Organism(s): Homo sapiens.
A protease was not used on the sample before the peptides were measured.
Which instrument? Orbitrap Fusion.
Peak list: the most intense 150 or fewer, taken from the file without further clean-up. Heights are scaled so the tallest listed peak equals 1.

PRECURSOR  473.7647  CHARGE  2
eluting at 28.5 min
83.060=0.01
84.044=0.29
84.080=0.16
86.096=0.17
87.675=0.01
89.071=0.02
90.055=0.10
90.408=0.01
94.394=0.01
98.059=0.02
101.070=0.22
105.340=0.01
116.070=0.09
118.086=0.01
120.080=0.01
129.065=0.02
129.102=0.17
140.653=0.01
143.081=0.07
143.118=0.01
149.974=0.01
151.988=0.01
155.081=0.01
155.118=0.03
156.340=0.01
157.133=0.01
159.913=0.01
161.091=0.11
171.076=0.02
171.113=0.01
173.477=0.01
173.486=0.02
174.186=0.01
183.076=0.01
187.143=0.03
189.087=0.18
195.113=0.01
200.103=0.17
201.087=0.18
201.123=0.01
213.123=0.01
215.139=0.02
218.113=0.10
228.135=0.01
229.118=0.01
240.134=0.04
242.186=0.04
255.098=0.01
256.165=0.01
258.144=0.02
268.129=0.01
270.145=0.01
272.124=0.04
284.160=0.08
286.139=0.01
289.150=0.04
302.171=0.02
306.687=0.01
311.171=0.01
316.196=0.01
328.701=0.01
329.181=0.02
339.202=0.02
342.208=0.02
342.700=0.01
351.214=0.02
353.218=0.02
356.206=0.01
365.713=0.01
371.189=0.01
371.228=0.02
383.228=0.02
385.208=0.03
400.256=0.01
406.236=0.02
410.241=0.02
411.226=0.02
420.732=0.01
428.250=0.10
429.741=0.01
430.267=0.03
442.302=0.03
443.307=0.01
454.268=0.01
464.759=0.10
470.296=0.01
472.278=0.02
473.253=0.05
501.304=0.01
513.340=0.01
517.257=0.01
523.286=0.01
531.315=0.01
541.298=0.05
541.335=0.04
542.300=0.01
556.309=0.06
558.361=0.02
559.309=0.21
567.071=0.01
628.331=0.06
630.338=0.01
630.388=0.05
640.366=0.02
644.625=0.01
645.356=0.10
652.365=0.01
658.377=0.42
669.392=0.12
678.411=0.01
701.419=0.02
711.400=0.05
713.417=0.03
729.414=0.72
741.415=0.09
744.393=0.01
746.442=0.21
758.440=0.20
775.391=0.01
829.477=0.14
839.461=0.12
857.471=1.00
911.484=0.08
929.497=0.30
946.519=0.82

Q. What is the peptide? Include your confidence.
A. STIKEVAQA
How sure: 0.99

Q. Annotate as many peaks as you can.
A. 857.471: b8, 946.519: p, 729.414: b7, 658.377: b6, 84.044: imm E-18, 101.070: imm Q, 559.309: b5, 758.440: y7, 189.087: b2, 201.087: y2-17, 86.096: imm L/I, 200.103: y2-18, 84.080: imm K-17, 829.477: a8, 839.461: b8-18, 161.091: a2, 428.250: internal KEVA, 464.759: p-18^2, 218.113: y2, 90.055: y1, 645.356: y6, 741.415: y7-17, 284.160: b3-18, 628.331: y6-17, 711.400: b7-18, 541.298: b5-18, 289.150: y3, 242.186: internal IK, 272.124: y3-17, 240.134: internal KE-18, 187.143: internal TI-28, 430.267: b4, 371.228: internal IKE, 640.366: b6-18, 258.144: internal KE, 701.419: a7, 472.278: internal TIKE, 302.171: b3, 215.139: internal TI, 353.218: internal IKE-18, 171.076: b2-18, 201.123: internal EV-28, 470.296: internal IKEV, 356.206: b7-18^2, 517.257: y5, 171.113: internal VA, 531.315: a5, 542.300: b5-18 M+1, 229.118: internal EV, 371.189: y4-17, 143.118: internal VA-28